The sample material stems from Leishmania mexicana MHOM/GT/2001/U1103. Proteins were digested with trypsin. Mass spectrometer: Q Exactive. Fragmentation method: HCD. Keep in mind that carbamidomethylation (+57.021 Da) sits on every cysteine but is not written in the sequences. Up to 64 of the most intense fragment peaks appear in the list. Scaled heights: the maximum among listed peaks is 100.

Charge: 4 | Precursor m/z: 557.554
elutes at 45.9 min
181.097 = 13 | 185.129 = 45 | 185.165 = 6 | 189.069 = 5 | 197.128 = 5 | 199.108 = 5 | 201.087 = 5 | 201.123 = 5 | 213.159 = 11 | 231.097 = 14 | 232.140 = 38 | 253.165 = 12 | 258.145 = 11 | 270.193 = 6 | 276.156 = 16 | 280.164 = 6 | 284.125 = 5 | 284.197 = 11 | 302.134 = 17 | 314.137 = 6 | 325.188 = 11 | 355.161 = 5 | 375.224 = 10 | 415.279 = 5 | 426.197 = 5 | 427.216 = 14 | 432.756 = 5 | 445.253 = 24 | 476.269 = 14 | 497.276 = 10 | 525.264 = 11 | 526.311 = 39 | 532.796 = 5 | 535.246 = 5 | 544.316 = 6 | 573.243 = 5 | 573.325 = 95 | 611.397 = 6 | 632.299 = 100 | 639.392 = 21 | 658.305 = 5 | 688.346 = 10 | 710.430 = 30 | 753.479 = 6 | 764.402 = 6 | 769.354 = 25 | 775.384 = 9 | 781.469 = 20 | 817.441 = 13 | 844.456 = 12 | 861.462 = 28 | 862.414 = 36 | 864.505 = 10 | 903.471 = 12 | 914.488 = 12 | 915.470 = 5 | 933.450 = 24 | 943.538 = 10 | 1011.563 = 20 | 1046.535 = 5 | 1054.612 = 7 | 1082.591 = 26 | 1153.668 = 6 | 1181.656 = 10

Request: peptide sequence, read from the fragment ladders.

With a charge of 4+, the precursor at m/z 557.554 amounts to 2226.187 Da as a neutral molecule.

In the y series, reading runs from the C-terminus and begins at water plus a proton (19.018):
y2 276.156: +257.138 = a gap, perhaps E + K, or R + T
y3 375.224: +99.068 = V
y4 476.269: +101.045 = T
y5 573.325: +97.056 = P
y6 688.346: +115.021 = D
y7 775.384: +87.038 = S
y8 862.414: +87.030 = S
y9 933.450: +71.036 = A
y10 1046.535: +113.085 = L/I
Spacing between the final y ion and MH+: 1180.66 = unidentified residues

The b ions, taken from the N-terminus, build up from a proton (1.007):
b2 270.193: +269.186 = a gap, perhaps L/I + R
b4 526.311: +256.118 = possibly Q + Q
b5 639.392: +113.081 = L/I
b6 710.430: +71.038 = A
b7 781.469: +71.039 = A
b9 1011.563: +230.094 = a gap, perhaps E + T, or M + V
b10 1082.591: +71.028 = A
b11 1181.656: +99.065 = V

Result: <gap 269.186><gap 256.118>LAA<gap 230.094>AVLASSDPTV<gap 257.138>, incomplete where a mass is shown. Mass does not tell L from I, so L stands for either.

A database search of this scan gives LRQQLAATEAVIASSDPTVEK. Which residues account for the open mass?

269.186 = LR (calculated 269.185)
256.118 = QQ (calculated 256.117)
230.094 = TE (calculated 230.090)
257.138 = EK (calculated 257.138)
Whole peptide: calculated 2226.186 Da, measured 2226.187.

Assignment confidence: very high, 99%
What each peak is: 181.097 = PT-H2O internal, 185.129 = LA internal, 185.165 = VI-CO internal, 199.108 = PT internal, 201.087 = EA internal, 201.123 = TV internal, 213.159 = VI internal, 231.097 = TE internal, 253.165 = b2-NH3+, 258.145 = y2-H2O+, 270.193 = b2+, 276.156 = y2+, 284.125 = ATE-H2O internal, 284.197 = AVI internal, 302.134 = ATE internal, 375.224 = y3+, 427.216 = PTVE internal, 432.756 = b8-H2O++, 476.269 = y4+, 497.276 = b9-H2O++, 526.311 = b4+, 532.796 = b10-H2O++, 573.325 = y5+, 611.397 = a5+, 639.392 = b5+, 688.346 = y6+, 710.430 = b6+, 775.384 = y7+, 781.469 = b7+, 862.414 = y8+, 864.505 = b8-H2O+, 915.470 = y18++, 933.450 = y9+, 1011.563 = b9+, 1046.535 = y10+, 1082.591 = b10+, 1153.668 = a11+, 1181.656 = b11+
Probable co-eluting peptide: GMVPVQAEPGYVGVNR, 3+, precursor 558.29. Ions: 189.069 = b2+, 445.253 = y4+, 544.316 = y5+, 764.402 = y7+, 861.462 = y8+